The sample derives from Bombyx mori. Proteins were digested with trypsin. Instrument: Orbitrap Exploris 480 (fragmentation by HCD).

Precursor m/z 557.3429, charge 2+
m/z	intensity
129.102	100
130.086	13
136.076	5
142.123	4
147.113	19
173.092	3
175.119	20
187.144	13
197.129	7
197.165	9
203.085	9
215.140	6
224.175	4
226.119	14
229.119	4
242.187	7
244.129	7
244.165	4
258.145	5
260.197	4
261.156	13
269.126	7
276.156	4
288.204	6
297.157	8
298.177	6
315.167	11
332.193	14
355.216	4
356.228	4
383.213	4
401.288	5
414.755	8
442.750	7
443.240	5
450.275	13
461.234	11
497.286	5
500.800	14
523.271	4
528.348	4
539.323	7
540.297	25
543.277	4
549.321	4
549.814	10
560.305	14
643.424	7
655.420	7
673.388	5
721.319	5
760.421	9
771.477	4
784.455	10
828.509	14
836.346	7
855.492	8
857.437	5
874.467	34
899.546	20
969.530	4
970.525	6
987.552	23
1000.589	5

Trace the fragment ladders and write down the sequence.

The neutral mass is 1112.671 Da for the 2+ precursor at m/z 557.3429.

In the y series, reading runs from the C-terminus and begins at water plus a proton (19.018):
y1 175.119: +156.101 = R
y2 288.204: +113.085 = L/I
y3 401.288: +113.084 = L/I
y5 643.424: +242.136 = perhaps E + L/I, or K + N (order unknown)
y6 771.477: +128.053 = Q
y7 828.509: +57.032 = G
y8 899.546: +71.037 = A
y9 1000.589: +101.043 = T
Delta mass, final y ion to intact peptide (MH+): 113.09 = L/I

Combined: LTAGQ<242.136>LLR. These steps give only the mass of each gap. I and L are not distinguished.

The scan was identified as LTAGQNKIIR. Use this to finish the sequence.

NK weighs 242.138, for the gap of 242.136.
Peptide mass: 1112.667 Da (calculated).

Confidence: high
Annotation: y1 (175.12); a2 (187.14); b2-H2O (197.13); b2 (215.14); y2 (288.20); y3 (401.29); y7 2+ (414.76); y8 2+ (450.28); y9 2+ (500.80); y5 (643.42); y6 (771.48); y7 (828.51); y8 (899.55); y9 (1000.59)
Probably mixed in: KLNSIVEANK (2+, m/z 558.33): y1 (147.11); b2 (242.19); y2 (261.16); y3 (332.19); b3 (356.23); y4 (461.23); y5 (560.31); y6 (673.39); y7 (760.42); b7 (784.46); b8 (855.49); y8 (874.47); y9 (987.55)